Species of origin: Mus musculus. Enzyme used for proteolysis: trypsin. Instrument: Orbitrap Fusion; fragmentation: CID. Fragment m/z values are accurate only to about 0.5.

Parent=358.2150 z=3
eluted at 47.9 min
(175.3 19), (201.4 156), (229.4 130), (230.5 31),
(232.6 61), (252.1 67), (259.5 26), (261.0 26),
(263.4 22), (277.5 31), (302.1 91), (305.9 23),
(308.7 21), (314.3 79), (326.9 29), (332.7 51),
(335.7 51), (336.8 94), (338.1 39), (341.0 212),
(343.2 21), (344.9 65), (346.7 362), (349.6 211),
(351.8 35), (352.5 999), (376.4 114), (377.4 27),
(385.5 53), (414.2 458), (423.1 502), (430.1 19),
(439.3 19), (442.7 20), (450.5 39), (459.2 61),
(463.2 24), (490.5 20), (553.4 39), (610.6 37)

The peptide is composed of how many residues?
Peptide length = 8 residues.

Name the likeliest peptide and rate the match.
DLRPAGSK[TMT6plex]
ID confidence: high, 85%
Other possibilities: none close

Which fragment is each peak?
- a2, 201.4
- b2, 229.4
- b5(2+), 277.5
- b6(2+), 305.9
- y5(2+), 344.9
- b7(2+), 349.6
- precursor-H2O(3+), 352.5
- y1, 376.4
- y1 iso1, 377.4
- b3, 385.5
- y6-H2O(2+), 414.2
- y6(2+), 423.1
- b6, 610.6

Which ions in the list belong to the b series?
b2, b3, b5, b6 and b7.

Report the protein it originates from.
Very-long-chain enoyl-CoA reductase (Tecr, Q9CY27), residues 217 to 224.